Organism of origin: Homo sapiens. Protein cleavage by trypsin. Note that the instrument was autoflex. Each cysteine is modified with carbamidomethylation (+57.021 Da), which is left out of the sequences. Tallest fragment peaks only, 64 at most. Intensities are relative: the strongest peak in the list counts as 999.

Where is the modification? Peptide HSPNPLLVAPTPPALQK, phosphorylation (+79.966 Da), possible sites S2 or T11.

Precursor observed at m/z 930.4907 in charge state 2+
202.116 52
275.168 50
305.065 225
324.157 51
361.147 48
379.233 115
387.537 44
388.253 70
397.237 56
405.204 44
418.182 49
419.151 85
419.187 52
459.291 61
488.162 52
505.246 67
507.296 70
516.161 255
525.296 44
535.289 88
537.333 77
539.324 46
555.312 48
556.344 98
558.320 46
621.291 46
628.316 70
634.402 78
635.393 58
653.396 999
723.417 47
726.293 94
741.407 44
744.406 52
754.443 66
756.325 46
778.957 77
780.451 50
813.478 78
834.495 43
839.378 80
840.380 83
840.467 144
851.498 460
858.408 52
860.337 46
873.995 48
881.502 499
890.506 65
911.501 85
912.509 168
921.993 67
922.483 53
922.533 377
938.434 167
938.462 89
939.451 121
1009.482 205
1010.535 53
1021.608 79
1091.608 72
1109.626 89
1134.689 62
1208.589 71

It is S2, and not T11, that fits b4 at 516.161, y8 at 851.498 and y9 at 922.533. The modified residue is S2: HS[+79.9663]PNPLLVAPTPPALQK.

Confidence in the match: firm
Assigned peaks:
275.168: y2
305.065: b2
379.233: int PPAL
388.253: y3
418.182: b4-98
459.291: y4
488.162: a4
505.246: b9^2
516.161: b4
539.324: y5-17
555.312: b11-98^2
556.344: y5
628.316: b6-98
653.396: y6
726.293: b6
741.407: b7-98
754.443: y7
839.378: b7
840.380: b7 iso1
840.467: b8-98
851.498: y8
881.502: parent-98^2
911.501: b9-98
922.533: y9
1009.482: b9
1021.608: y10
1134.689: y11